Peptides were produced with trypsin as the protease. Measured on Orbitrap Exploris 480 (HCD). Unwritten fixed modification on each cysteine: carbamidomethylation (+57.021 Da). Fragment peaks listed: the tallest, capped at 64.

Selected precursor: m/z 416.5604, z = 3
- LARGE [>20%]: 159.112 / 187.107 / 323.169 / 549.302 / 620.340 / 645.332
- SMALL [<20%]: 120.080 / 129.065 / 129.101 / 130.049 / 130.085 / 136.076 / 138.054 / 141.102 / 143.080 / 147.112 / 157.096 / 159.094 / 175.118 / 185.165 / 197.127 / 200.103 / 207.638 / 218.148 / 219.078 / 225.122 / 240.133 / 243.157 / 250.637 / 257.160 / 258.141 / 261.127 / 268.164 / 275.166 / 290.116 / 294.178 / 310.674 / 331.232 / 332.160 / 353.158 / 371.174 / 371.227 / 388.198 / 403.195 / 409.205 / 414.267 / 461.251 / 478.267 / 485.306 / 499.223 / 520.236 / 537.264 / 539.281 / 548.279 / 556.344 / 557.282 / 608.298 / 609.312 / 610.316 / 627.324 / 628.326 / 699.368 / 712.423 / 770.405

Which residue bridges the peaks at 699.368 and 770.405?
The gap comes to 71.037. The residue that fits is alanine (A), residue mass 71.037.

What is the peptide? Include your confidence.
KELEGAAAM[+15.9949]LAK
Confidence in the match: very high, 99%

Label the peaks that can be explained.
129.101 y1-H2O, 130.085 y1-NH3, 147.112 y1, 200.103 internal GAA, 218.148 y2, 240.133 b2-H2O, 250.637 b4^2+, 258.141 b2, 290.116 internal AAM[+15.9949], 310.674 y6^2+, 331.232 y3, 332.160 internal AM[+15.9949]L, 371.227 b3, 403.195 internal AAM[+15.9949]L, 414.267 y4-CH4SO, 478.267 y4, 485.306 y5-CH4SO, 539.281 b5-H2O, 549.302 y5, 556.344 y6-CH4SO, 610.316 b6-H2O, 620.340 y6, 628.326 b6, 699.368 b7, 770.405 b8

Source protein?
Tetratricopeptide SHNi-TPR domain-containing protein (nasp-2, O17687), residues 510 to 521.